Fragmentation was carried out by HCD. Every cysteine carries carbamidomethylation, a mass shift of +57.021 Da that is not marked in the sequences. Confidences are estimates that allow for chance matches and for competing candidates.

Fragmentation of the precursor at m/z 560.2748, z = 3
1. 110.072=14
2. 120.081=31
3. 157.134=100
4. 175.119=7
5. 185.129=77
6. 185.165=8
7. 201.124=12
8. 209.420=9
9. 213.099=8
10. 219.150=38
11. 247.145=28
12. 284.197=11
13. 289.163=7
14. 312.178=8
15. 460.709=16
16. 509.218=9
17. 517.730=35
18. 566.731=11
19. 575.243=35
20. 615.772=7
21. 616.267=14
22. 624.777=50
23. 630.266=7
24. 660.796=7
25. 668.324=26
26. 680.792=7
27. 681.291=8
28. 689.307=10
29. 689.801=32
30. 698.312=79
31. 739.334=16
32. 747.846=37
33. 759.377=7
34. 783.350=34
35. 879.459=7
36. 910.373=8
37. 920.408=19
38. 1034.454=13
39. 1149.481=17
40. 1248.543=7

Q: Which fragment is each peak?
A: 110.07 = immonium H, 120.08 = immonium F, 157.13 = a2, 185.13 = b2, 213.10 = y2, 219.15 = VF-CO internal, 247.15 = VF internal, 284.20 = b3, 460.71 = y8++, 509.22 = y9-NH3++, 517.73 = y9++, 566.73 = y10-NH3++, 575.24 = y10++, 615.77 = y11-H2O++, 616.27 = y11-NH3++, 624.78 = y11++, 668.32 = y6, 689.31 = y12-H2O++, 689.80 = y12-NH3++, 698.31 = y12++, 739.33 = y13-NH3++, 747.85 = y13++, 783.35 = y7, 920.41 = y8, 1034.45 = y9, 1149.48 = y10, 1248.54 = y11

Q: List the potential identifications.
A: ALVFVDNHDNQRGHG, probability 99%